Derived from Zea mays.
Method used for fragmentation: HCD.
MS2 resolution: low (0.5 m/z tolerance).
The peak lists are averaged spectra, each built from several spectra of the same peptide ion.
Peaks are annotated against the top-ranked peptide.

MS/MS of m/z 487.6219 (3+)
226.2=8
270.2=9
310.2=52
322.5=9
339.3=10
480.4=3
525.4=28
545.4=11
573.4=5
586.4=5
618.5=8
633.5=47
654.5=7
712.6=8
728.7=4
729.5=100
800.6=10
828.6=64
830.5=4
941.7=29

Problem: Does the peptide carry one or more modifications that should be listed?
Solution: None.

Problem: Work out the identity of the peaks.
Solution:
226.2: b2
310.2: y2
339.3: b3
525.4: b5
618.5: y11++
633.5: y5
654.5: b6-H2O
712.6: b7-NH3
729.5: b7
800.6: a8
828.6: b8
941.7: b9

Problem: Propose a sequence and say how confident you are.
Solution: KPLEGFGVLIPYK - almost certain, 99%

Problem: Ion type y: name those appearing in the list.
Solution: y2, y5 and y11.

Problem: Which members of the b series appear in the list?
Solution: b2, b3, b5, b7, b8 and b9.

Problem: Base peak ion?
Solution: The identity of the m/z 729.5 peak is b7: the first 7 residues (KPLEGFG), charge 1+.